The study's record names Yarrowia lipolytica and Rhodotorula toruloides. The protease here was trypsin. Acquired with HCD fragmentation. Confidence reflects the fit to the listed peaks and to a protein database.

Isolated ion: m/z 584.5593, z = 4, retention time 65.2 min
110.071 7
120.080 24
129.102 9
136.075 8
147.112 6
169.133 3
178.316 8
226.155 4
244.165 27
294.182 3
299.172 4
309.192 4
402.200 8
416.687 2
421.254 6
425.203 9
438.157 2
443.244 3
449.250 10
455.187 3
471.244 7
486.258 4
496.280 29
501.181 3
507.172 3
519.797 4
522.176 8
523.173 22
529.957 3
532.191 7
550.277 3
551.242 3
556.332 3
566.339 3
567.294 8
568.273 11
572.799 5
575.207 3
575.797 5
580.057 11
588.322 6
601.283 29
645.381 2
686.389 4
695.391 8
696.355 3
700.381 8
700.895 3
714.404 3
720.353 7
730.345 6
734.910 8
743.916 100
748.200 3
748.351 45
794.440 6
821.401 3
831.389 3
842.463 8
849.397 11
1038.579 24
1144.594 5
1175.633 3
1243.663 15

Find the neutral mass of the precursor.
It is 2334.208 Da, since (m/z − 1.00728) × 4 gives that value.

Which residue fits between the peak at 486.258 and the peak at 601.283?
The distance between the peaks is 115.025, which fits the residue mass of aspartate (D), 115.027.

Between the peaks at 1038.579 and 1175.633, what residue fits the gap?
For a gap of 137.054, the match is histidine (H), with residue mass 137.059.

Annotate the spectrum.
147.112 is y1, 244.165 is y2, 714.404 is y6, 842.463 is y7, 1038.579 is y9, 519.797 is y9++, 1175.633 is y10, 588.322 is y10++, 695.391 is y12++, 743.916 is y13++, 496.280 is y13+++, 794.440 is y14++, 529.957 is y14+++, 486.258 is b4, 601.283 is b5, 748.351 is b6, 849.397 is b7, 425.203 is b7++, 129.102 is y1-H2O, 226.155 is y2-H2O, 686.389 is y12-H2O++, 734.910 is y13-H2O++, 730.345 is b6-H2O, 831.389 is b7-H2O, 416.687 is b7-NH3++, 720.353 is a6, 821.401 is a7, 580.057 is precursor-H2O++++, 449.250 is internal PTLH, 471.244 is internal LEEV, 507.172 is internal DEDF, 696.355 is internal PVQLEE, 110.071 is imm H, 120.080 is imm F

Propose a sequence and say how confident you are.
KLDEDFTPTLHPVQLEEVPK (near certain)

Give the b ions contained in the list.
b4, b5, b6 and b7.

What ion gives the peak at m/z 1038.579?
m/z: 1038.579 | Ion: y9 | Description: the last 9 residues (PVQLEEVPK), charge 1+

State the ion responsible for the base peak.
m/z 743.916: y13++, the last 13 residues (PTLHPVQLEEVPK), charge 2+.

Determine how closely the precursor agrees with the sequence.
The theoretical m/z is 584.5600, which gives an error of -1.1 ppm.